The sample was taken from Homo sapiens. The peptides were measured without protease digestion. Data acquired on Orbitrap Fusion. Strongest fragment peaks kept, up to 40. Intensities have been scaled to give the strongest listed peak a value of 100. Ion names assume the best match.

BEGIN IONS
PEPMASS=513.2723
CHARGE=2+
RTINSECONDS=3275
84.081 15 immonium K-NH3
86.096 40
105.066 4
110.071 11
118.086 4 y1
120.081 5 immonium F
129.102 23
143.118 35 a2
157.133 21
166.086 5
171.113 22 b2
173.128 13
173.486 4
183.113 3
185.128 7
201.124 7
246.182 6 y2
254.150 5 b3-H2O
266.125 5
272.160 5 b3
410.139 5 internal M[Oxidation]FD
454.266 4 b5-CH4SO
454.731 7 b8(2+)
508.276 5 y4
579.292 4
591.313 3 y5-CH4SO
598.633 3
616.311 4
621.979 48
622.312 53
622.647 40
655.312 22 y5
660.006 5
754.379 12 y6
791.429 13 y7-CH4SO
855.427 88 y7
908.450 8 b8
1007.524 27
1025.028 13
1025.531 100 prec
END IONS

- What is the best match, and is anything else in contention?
  AVTVM[Oxidation]FDKV [almost certain, 99%]

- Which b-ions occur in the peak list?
  b2, b3 and b8.

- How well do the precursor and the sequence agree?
  With a calculated m/z of 513.2704, the error comes to +3.6 ppm.

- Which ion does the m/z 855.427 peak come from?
  m/z 855.427 = y7; the last 7 residues (TVMFDKV), charge 1+.